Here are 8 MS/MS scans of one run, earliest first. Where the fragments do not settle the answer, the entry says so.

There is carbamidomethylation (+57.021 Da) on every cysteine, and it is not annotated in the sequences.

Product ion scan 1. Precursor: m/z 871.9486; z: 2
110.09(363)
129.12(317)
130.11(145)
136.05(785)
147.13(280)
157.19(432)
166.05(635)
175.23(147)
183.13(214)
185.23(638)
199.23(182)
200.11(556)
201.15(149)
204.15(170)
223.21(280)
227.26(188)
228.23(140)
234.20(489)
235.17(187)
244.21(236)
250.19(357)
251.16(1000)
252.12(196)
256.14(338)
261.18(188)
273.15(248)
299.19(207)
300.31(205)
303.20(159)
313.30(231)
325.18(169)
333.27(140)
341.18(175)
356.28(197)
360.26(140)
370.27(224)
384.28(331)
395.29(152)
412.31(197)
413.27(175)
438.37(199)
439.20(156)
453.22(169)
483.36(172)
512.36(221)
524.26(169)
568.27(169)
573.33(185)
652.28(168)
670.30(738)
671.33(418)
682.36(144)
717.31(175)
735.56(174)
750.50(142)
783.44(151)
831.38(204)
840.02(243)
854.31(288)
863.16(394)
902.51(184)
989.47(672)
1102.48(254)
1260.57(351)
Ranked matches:
1. AIAQVGTISANSD[-18.0106]ETVGK (35%)
2. AIAQVGTISANS[-18.0106]DETVGK (20%)
3. AIAQVGTISANSDET[-18.0106]VGK (15%)
4. AIAQVGTISANSDE[-18.0106]TVGK (10%)
Localization is not certain.
Explained peaks (top candidate): 147.13: y1 | 204.15: y2 | 303.20: y3 | 717.31: y7 | 831.38: y8 | 902.51: y9 | 989.47: y10 | 1102.48: y11 | 1260.57: y13 | 185.23: b2 | 256.14: b3 | 384.28: b4 | 483.36: b5 | 129.12: y1-H2O | 157.19: a2 | 356.28: a4 | 512.36: a6 | 863.16: precursor-H2O 2+

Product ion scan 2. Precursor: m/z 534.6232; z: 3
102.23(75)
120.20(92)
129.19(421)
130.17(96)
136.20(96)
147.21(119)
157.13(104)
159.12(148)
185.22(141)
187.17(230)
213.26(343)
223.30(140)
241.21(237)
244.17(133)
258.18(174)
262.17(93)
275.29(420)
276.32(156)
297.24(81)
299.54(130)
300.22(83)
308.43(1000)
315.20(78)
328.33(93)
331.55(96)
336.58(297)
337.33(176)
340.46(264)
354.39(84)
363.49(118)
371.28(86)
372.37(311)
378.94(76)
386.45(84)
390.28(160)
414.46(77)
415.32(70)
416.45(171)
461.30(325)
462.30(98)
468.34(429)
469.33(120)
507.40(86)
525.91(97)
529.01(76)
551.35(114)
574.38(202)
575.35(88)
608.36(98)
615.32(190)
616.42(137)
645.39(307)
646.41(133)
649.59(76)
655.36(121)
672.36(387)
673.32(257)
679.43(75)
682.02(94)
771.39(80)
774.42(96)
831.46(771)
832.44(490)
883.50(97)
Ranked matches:
1. [+26.0157]-ITLNM[+15.9949]GVGEAIADKK (90%)
Modifications: an acetaldehyde adduct on the N-terminus and oxidation on M5 | Calculated monoisotopic mass: 1600.8494 Da | Precursor error: -1.0 ppm
Explained peaks: 147.21: y1 | 275.29: y2 | 390.28: y3 | 461.30: y4 | 574.38: y5 | 645.39: y6 | 774.42: y7 | 831.46: y8 | 416.45: y8 2+ | 241.21: b2 | 354.39: b3 | 468.34: b4 | 615.32: b5 | 308.43: b5 2+ | 672.36: b6 | 771.39: b7 | 386.45: b7 2+ | 129.19: y1-H2O | 258.18: y2-NH3 | 213.26: a2 | 655.36: b6-NH3 or b13-H2O 2+ | 529.01: precursor-H2O 3+ | 462.30: y4 iso1 | 469.33: b4 iso1 | 575.35: y5 iso1 | 646.41: y6 iso1 | 832.44: y8 iso1

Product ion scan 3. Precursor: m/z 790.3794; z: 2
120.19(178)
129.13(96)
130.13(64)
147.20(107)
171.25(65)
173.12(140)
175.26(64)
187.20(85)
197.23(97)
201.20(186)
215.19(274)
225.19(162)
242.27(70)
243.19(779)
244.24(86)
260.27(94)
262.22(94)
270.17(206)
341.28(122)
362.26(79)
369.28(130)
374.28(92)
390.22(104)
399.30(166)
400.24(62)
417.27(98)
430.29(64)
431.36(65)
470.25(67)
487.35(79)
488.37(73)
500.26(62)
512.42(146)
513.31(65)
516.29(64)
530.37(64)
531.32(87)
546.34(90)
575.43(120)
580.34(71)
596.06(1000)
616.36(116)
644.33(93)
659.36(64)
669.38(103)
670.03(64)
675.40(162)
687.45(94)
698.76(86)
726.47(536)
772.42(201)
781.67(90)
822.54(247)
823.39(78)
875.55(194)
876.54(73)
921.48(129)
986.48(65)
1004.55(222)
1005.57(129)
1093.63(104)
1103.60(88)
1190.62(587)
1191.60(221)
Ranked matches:
1. [+42.0106]-EAFPGDVFYLHSR (60%)
Explained peaks: 175.26: y1 | 262.22: y2 | 399.30: y3 | 512.42: y4 | 675.40: y5 | 822.54: y6 | 921.48: y7 | 1093.63: y9 | 1190.62: y10 | 596.06: y10 2+ | 669.38: y11 2+ | 243.19: b2 | 390.22: b3 | 487.35: b4 | 659.36: b6 | 225.19: b2-H2O | 470.25: b4-NH3 | 215.19: a2 | 362.26: a3 | 516.29: a5 | 781.67: precursor-H2O 2+ | 120.19: Imm-F | 400.24: y3 iso1 | 513.31: y4 iso1 | 823.39: y6 iso1 | 1191.60: y10 iso1

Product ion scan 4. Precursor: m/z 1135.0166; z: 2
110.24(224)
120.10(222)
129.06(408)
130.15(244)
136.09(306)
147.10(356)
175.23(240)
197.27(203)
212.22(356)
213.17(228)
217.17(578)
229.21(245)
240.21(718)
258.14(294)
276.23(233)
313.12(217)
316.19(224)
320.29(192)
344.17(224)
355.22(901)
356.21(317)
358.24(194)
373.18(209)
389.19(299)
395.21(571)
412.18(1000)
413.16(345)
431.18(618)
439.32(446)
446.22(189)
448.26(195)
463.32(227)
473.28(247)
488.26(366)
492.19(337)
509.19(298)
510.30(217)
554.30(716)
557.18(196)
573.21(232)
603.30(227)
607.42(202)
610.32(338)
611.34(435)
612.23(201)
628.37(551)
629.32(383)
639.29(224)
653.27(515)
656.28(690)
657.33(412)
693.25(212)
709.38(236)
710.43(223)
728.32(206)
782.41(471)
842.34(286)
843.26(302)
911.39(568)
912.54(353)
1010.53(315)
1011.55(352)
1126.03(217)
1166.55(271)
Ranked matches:
1. [+26.0157]-VNDGPFADFNGVVEEVDYEK (85%)
Modifications: an acetaldehyde adduct on the N-terminus | Calculated monoisotopic mass: 2268.0223 Da | Precursor error: -1.6 ppm
Explained peaks: 147.10: y1 | 276.23: y2 | 439.32: y3 | 554.30: y4 | 653.27: y5 | 782.41: y6 | 911.39: y7 | 1010.53: y8 | 1166.55: y10 | 240.21: b2 | 355.22: b3 | 412.18: b4 | 509.19: b5 | 656.28: b6 | 842.34: b8 | 129.06: y1-H2O | 258.14: y2-H2O | 395.21: b4-NH3 | 492.19: b5-NH3 | 639.29: b6-NH3 | 709.38: b7-H2O | 212.22: a2 | 628.37: a6 | 1126.03: precursor-H2O 2+ | 120.10: Imm-F | 136.09: Imm-Y | 356.21: b3 iso1 | 413.16: b4 iso1 | 912.54: y7 iso1

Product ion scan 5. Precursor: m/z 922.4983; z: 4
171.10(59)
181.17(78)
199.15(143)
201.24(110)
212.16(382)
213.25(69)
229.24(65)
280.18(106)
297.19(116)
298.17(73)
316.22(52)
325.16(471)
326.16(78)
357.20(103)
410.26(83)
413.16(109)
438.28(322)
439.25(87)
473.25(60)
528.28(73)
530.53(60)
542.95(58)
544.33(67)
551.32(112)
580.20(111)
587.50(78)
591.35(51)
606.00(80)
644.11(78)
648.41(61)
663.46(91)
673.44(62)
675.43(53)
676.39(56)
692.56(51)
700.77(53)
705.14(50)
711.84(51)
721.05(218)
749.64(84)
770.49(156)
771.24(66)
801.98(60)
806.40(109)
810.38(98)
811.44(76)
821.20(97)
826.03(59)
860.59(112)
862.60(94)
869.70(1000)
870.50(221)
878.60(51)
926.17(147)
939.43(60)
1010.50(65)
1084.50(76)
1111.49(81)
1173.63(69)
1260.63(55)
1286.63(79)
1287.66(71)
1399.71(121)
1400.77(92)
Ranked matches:
1. DISPQAPTHILIIPNILIPTVN[+0.9840]DVTAEHEQALGR (95%)
Modifications: deamidation on N22 | Calculated monoisotopic mass: 3685.9679 Da | Precursor error: -1.0 ppm
Explained peaks: 544.33: y5 | 673.44: y6 | 939.43: y8 | 1010.50: y9 | 1111.49: y10 | 606.00: y11 2+ | 663.46: y12 2+ | 721.05: y13 2+ | 770.49: y14 2+ | 821.20: y15 2+ | 869.70: y16 2+ | 926.17: y17 2+ | 229.24: b2 | 316.22: b3 | 413.16: b4 | 1173.63: b11 | 587.50: b11 2+ | 1286.63: b12 | 644.11: b12 2+ | 1399.71: b13 | 806.40: b15 2+ | 862.60: b16 2+ | 201.24: a2 | 810.38: y7 or b8 | 1287.66: b12 iso1 | 1400.77: b13 iso1

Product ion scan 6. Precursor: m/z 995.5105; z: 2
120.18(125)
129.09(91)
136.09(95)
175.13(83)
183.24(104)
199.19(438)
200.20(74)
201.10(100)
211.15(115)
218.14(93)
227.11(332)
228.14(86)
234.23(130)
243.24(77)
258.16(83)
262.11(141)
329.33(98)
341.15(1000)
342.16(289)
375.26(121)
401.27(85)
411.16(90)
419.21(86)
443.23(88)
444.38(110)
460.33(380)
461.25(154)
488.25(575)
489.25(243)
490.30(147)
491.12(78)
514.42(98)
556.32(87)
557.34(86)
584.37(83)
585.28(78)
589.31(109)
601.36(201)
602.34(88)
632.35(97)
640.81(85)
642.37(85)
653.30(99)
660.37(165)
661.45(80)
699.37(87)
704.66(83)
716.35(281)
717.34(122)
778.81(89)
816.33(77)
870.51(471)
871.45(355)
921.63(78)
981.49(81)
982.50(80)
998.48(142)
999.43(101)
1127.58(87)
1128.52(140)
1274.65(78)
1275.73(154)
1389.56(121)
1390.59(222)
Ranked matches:
1. [+26.0157]-SLNFLDFEQPIAELEAK (90%)
Modifications: an acetaldehyde adduct on the N-terminus | Calculated monoisotopic mass: 1989.0095 Da | Precursor error: -1.5 ppm
Explained peaks: 218.14: y2 | 460.33: y4 | 589.31: y5 | 660.37: y6 | 870.51: y8 | 998.48: y9 | 1127.58: y10 | 1274.65: y11 | 1389.56: y12 | 227.11: b2 | 341.15: b3 | 488.25: b4 | 601.36: b5 | 716.35: b6 | 129.09: y1-H2O | 201.10: y2-NH3 | 443.23: y4-NH3 | 642.37: y6-H2O | 981.49: y9-NH3 | 816.33: y14-H2O 2+ | 584.37: b5-NH3 | 699.37: b6-NH3 | 199.19: a2 | 120.18: Imm-F | 461.25: y4 iso1 | 489.25: b4 iso1 | 602.34: b5 iso1 | 661.45: y6 iso1 | 717.34: b6 iso1 | 999.43: y9 iso1

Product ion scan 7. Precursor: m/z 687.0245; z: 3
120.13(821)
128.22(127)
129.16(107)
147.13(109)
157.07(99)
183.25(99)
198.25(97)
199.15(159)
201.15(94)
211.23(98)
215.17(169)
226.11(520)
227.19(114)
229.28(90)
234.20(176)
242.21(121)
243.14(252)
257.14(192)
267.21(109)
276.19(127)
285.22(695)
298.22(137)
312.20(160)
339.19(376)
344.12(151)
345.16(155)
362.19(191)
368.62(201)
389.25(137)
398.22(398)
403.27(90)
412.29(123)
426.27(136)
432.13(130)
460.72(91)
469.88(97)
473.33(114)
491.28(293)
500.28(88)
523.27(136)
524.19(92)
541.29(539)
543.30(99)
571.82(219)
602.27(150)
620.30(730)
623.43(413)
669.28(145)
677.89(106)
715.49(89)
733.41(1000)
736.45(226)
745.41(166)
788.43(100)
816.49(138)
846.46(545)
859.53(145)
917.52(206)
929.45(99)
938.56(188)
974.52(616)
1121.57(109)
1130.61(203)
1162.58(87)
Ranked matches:
1. [+42.0106]-LELPQLSDFGALLEEQSK (80%)
Explained peaks: 147.13: y1 | 234.20: y2 | 362.19: y3 | 491.28: y4 | 620.30: y5 | 733.41: y6 | 846.46: y7 | 917.52: y8 | 974.52: y9 | 1121.57: y10 | 285.22: b2 | 398.22: b3 | 623.43: b5 | 736.45: b6 | 938.56: b8 | 543.30: b9 2+ | 571.82: b10 2+ | 345.16: y3-NH3 | 602.27: y5-H2O | 267.21: b2-H2O | 128.22: a1 | 257.14: a2 | 120.13: Imm-F

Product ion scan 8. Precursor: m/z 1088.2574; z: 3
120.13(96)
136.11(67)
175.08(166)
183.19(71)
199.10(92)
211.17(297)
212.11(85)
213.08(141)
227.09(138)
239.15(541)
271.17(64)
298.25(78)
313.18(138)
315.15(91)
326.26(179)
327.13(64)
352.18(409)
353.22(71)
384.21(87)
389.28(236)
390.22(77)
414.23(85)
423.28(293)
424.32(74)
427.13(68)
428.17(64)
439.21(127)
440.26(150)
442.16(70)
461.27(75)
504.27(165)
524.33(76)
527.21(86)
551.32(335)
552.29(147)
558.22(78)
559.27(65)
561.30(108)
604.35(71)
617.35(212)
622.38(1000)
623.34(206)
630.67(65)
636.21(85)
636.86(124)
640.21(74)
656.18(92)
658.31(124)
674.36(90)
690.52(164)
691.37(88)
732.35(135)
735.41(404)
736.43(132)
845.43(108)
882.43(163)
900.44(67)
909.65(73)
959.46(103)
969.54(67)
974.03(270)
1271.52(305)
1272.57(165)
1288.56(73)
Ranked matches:
1. [+26.0157]-VLLAQALFSNPDILLLDEPTNNLDIDTIR (90%)
Modifications: an acetaldehyde adduct on the N-terminus | Calculated monoisotopic mass: 3261.7497 Da | Precursor error: +0.2 ppm
Explained peaks: 175.08: y1 | 389.28: y3 | 504.27: y4 | 617.35: y5 | 732.35: y6 | 845.43: y7 | 959.46: y8 | 1271.52: y11 | 636.21: y11 2+ | 239.15: b2 | 352.18: b3 | 423.28: b4 | 551.32: b5 | 622.38: b6 | 735.41: b7 | 882.43: b8 | 969.54: b9 | 271.17: y2-NH3 | 604.35: b6-H2O | 211.17: a2 | 120.13: Imm-F | 353.22: b3 iso1 | 390.22: y3 iso1 | 424.32: b4 iso1 | 552.29: b5 iso1 | 623.34: b6 iso1 | 736.43: b7 iso1 | 1272.57: y11 iso1

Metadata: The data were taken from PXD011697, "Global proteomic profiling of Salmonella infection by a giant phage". Recorded for this sample: organism: Salmonella enterica serovar Typhimurium; material: cells; medium: M9CA medium with glucose. The proteins had been digested by trypsin. Acquisition instrument: Orbitrap Fusion Lumos. MS2 resolution: low (0.5 m/z tolerance).